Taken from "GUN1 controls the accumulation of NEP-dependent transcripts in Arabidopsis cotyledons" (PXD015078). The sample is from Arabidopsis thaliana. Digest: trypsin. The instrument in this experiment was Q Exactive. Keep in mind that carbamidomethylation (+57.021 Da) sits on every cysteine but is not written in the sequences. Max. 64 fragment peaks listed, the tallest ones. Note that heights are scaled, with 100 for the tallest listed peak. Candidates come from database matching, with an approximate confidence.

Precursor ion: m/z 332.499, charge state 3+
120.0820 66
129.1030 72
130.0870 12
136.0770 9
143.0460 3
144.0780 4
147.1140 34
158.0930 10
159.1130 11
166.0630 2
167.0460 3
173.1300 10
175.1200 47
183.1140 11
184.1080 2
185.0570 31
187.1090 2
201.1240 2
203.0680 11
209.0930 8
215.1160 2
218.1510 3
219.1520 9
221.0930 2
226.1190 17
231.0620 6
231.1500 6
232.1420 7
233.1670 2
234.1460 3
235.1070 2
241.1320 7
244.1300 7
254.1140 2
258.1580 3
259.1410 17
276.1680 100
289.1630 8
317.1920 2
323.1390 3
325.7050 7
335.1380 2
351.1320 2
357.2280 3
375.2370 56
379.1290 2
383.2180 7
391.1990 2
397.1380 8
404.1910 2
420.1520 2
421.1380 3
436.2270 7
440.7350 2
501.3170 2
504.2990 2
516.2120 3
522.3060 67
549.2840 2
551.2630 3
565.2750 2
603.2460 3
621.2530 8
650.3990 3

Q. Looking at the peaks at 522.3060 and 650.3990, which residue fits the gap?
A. The two peaks differ by 128.0930; this matches lysine (K), residue mass 128.0950.

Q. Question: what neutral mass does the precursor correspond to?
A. It comes to 994.475 Da, via (m/z − 1.00728) × 3.

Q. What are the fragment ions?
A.
immonium F: 120.0820
y(1)-NH3: 158.0930
internal VT-CO: 173.1300
y(1): 175.1200
internal VT-H2O: 183.1140
internal VT: 201.1240
a(2): 203.0680
b(2): 231.0620
internal DK: 244.1300
y(2)-H2O: 258.1580
y(2)-NH3: 259.1410
y(2): 276.1680
y(5)-NH3^2: 317.1920
y(5)^2: 325.7050
y(3)-H2O: 357.2280
y(3): 375.2370
y(6)^2: 383.2180
internal DKF: 391.1990
y(7)^2: 440.7350
y(4)-H2O: 504.2990
y(4): 522.3060
b(5)-H2O: 603.2460
b(5): 621.2530
y(5): 650.3990

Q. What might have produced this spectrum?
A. DDDKFVTR
Chance of being right: 99%

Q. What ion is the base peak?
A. The signal at m/z 276.1680 is annotated y(2): the last 2 residues (TR), charge 1+.

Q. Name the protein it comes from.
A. Acetyl-coenzyme A synthetase, chloroplastic/glyoxysomal (ACS, B9DGD6), residues 463 to 470 (not unique: other genes encoding it, 3).